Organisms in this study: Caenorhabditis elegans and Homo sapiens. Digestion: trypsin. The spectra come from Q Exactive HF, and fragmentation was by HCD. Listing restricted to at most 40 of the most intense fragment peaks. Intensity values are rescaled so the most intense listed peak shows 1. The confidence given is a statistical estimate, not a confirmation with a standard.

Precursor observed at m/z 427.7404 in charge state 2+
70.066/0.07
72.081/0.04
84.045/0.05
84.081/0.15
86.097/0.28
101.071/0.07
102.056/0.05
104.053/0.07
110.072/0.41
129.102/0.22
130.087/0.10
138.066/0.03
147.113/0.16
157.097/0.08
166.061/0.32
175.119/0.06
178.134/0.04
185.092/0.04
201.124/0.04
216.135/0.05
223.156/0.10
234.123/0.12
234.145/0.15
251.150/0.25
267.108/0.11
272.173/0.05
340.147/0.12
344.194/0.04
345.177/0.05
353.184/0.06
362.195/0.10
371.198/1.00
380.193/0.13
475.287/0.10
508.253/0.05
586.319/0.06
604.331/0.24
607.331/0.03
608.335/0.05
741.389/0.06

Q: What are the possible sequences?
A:
#1 IHELQSK, near certain, 99%

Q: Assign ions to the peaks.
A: 371.20 is y6++, 110.07 is imm. H, 86.10 is imm. L/I, 251.15 is b2, 604.33 is y5, 129.10 is y1-H2O, 147.11 is y1, 84.08 is imm. K-NH3, 234.15 is y2, 380.19 is b3, 267.11 is int HE, 130.09 is y1-NH3, 475.29 is y4, 362.20 is y6-H2O++, 223.16 is a2, 101.07 is imm. Q, 586.32 is y5-H2O, 741.39 is y6, 84.05 is imm. E-H2O, 216.14 is y2-H2O, 508.25 is int HELQ, 345.18 is y3-NH3, 102.06 is imm. E, 344.19 is y3-H2O